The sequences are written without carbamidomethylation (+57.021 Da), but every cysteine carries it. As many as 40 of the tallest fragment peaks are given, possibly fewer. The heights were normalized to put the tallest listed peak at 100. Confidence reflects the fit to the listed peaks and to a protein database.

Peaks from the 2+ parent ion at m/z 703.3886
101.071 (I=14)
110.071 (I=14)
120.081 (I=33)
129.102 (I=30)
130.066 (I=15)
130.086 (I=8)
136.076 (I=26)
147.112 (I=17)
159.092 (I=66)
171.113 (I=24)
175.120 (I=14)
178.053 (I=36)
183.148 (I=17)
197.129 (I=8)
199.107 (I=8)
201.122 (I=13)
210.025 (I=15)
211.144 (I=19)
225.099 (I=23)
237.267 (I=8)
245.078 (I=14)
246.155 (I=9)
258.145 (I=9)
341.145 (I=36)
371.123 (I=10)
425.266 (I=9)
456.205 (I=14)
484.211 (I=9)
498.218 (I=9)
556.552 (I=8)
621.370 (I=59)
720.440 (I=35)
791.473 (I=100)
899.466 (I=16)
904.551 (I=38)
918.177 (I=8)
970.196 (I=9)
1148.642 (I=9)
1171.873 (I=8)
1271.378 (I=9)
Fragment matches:
175.120	y1+
621.370	y5+
720.440	y6+
791.473	y7+
904.551	y8+
1148.642	y10+
171.113	b2+
258.145	b3+
484.211	b5-H2O+
136.076	Y immonium
Best candidate: LGSDEIAVGLIYR
Confidence: 99%
Formula: C63H104N16O20; Monoisotopic mass: 1404.7613 Da; Mass error: +1.0 ppm; Intensity explained: 39%; Bond coverage: 7 of 12; Observed mass: 1404.763 Da; Order not shown by the fragments: L1-G2, D4-E5, G9-Y12

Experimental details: Digestion: trypsin. Measured on Orbitrap Fusion. The peak lists were processed by MaxQuant, which moves fragments of known charge to their 1+ m/z.